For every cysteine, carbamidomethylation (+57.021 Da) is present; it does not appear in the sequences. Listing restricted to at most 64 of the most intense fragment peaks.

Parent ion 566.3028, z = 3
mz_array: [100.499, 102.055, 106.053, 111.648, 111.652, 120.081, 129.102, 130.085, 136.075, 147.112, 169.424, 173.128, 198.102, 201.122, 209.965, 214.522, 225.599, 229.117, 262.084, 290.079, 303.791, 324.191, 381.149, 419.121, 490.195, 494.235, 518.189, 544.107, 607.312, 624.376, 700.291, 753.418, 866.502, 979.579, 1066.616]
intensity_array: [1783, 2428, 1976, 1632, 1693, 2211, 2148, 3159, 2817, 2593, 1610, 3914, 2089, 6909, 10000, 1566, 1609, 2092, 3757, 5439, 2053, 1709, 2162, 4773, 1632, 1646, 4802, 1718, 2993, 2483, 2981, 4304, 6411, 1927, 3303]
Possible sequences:
- CEEVLSLLENHLLK	99%
Modifications: only the fixed ones
Molecular formula: C74H125N19O24S
Calculated monoisotopic mass: 1695.8866 Da
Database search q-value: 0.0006
Source protein: 14-3-3-like protein 2 (LOC116301142, A0A6P8IGQ7)
Measured neutral mass: 1695.887 Da
Order not shown by the fragments: C1-E2, N10-L13
Peaks accounted for:
mz,ion
102.055,imm E
129.102,y1-H2O
130.085,y1-NH3
147.112,y1
173.128,int. LS-CO
201.122,int. LS
229.117,int. EV
262.084,a2
290.079,b2
381.149,int. ENH
419.121,b3
490.195,a4
494.235,int. LENH
518.189,b4
624.376,y5
700.291,b6-H2O
753.418,y6
866.502,y7
979.579,y8
1066.616,y9

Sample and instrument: The sample was taken from Actinia fragacea. Enzyme: trypsin. Which instrument? Q Exactive HF.